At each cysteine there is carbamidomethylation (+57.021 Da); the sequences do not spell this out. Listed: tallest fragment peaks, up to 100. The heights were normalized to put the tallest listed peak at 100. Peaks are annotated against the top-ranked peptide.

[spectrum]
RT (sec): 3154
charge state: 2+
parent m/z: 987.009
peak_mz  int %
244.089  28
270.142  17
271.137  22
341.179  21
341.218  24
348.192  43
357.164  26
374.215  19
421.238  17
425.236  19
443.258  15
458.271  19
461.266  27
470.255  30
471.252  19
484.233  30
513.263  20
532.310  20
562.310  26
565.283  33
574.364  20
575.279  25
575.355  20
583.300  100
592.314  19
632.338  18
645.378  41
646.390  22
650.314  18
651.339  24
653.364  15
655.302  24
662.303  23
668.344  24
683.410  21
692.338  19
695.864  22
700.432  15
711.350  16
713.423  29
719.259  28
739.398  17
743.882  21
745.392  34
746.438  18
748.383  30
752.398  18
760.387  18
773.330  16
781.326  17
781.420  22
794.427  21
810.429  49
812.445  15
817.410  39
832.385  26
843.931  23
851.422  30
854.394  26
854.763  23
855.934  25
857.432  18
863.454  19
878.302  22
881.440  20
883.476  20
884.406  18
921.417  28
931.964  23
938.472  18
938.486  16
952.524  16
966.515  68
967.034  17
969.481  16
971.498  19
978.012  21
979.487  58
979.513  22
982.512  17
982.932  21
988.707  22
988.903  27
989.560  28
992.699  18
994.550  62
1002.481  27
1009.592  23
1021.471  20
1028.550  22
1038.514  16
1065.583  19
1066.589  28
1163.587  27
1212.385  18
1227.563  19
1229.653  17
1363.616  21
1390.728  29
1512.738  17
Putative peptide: unidentified
Measured neutral mass: 1972.003 Da

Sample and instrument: Conditions of this sample: organism: Macaca fascicularis; material: sperm. The peptides come from proteins digested with trypsin. Source instrument: timsTOF Pro.